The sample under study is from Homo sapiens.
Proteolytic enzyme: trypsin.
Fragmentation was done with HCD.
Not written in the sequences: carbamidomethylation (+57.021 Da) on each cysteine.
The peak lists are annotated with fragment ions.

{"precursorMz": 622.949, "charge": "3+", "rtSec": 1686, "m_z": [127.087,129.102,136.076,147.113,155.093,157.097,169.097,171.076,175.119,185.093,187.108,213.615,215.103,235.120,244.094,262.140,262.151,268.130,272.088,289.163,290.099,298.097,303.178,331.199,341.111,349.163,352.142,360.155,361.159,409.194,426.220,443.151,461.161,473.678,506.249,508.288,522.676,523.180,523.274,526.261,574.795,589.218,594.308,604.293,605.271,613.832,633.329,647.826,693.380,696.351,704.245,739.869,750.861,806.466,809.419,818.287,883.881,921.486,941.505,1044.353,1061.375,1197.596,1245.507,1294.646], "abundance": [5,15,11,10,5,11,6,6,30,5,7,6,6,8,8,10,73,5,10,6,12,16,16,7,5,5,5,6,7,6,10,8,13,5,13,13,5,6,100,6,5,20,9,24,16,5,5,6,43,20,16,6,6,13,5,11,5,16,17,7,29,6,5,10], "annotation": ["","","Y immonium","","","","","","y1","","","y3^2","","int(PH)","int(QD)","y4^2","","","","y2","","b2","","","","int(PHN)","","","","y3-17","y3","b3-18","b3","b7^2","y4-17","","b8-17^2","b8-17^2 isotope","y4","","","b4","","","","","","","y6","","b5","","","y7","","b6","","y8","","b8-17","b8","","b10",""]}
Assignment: HCYQDNQDLAVPHNR
ID confidence: near certain
PTMs: only the fixed ones | Molecular formula: C77H115N27O26S | Calculated mass: 1865.8227 Da | Bond coverage: 13 of 14 | Species: Homo sapiens | Stretches of unproven order: H1-C2